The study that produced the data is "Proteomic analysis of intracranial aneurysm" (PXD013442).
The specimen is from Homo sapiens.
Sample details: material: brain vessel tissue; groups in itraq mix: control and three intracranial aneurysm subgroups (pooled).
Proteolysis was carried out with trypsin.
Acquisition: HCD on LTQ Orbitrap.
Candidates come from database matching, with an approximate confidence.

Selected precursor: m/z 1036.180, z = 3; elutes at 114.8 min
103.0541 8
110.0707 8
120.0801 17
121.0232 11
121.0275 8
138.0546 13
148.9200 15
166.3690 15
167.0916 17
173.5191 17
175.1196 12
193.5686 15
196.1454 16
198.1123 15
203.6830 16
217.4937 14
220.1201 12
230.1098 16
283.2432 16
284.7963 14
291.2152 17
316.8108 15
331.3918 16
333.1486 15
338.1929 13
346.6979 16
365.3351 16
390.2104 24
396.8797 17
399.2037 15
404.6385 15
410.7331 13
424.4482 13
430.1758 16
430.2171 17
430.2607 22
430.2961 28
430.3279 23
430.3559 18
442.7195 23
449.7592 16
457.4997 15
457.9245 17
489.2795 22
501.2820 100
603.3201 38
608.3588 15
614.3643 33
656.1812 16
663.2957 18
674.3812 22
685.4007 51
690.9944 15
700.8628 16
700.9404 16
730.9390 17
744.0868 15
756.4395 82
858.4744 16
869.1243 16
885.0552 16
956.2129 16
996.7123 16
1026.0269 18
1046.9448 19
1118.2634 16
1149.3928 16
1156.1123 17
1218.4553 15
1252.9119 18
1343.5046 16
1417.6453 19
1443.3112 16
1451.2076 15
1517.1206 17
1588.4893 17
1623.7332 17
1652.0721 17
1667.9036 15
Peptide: [iTRAQ4plex]-VEQIAAIAQELNELDYYDSH[Carbamidomethyl]NVNTR
Confidence: less likely
Alternatives: none
Observed mass: 3105.518 Da
Peaks accounted for: 175.1196 = y1; 390.2104 = y3; 489.2795 = y4; 603.3201 = y5; 399.2037 = y6(2+); 442.7195 = y7(2+); 663.2957 = y10(2+); 501.2820 = b3; 614.3643 = b4; 685.4007 = b5; 756.4395 = b6; 110.0707 = imm(H)